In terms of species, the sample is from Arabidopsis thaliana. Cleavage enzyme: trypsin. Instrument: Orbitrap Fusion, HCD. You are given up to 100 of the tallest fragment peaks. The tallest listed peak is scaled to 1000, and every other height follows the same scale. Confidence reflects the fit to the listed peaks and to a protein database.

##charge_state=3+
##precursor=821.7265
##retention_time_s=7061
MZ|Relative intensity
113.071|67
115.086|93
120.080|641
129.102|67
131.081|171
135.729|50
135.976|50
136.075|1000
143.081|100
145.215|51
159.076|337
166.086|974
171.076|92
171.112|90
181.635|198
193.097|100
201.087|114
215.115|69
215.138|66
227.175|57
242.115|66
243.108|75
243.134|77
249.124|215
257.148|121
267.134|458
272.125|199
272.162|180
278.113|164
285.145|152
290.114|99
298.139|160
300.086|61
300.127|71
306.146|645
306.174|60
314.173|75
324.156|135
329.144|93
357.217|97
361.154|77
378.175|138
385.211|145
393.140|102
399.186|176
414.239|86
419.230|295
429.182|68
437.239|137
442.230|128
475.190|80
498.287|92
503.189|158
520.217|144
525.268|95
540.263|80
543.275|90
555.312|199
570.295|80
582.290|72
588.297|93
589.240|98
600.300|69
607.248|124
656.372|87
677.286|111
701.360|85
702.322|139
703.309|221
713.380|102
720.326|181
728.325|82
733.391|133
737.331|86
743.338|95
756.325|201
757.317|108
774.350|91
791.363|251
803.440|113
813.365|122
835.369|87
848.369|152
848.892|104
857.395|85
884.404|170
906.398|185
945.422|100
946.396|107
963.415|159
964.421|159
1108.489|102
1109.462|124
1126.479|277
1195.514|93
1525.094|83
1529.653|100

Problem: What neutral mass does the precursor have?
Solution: In daltons, 2462.158, from (m/z − 1.00728) × 3.

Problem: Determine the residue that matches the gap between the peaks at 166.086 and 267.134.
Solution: Spacing 101.048 -> threonine (T), residue mass 101.048.

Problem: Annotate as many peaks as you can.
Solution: 166.086 = y1, 267.134 = y2, 324.156 = y3, 437.239 = y4, 278.113 = b3, 520.217 = b6, 607.248 = b7, 720.326 = b8, 791.363 = b9, 906.398 = b10, 963.415 = b11, 1126.479 = b12, 1529.653 = b17, 249.124 = y2-H2O, 306.146 = y3-H2O, 419.230 = y4-H2O, 803.440 = y8-H2O, 503.189 = b6-NH3, 589.240 = b7-H2O, 702.322 = b8-H2O, 703.309 = b8-NH3, 774.350 = b9-NH3, 946.396 = b11-NH3, 1109.462 = b12-NH3, 1195.514 = b13-H2O, 193.097 = a2, 115.086 = internal AA-CO, 131.081 = internal TG-CO, 143.081 = internal AA, 159.076 = internal TG, 171.112 = internal GL, 201.087 = internal AE, 215.138 = internal EI-CO, 227.175 = internal II, 243.108 = internal GAN, 243.134 = internal EI, 272.125 = internal AAE, 272.162 = internal SLA, 314.173 = internal AEI, 385.211 = internal LAAE, 120.080 = imm F, 136.075 = imm Y, 964.421 = b11 M+1

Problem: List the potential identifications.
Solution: YGGGANSLADGYSTGTGLAAEIIGTF [99%]

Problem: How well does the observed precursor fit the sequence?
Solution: We calculate m/z 821.7273, so the error is -1.0 ppm.

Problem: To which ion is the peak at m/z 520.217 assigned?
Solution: The identity of the m/z 520.217 peak is b6: the first 6 residues (YGGGAN), charge 1+.

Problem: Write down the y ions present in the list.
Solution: y1, y2, y3 and y4.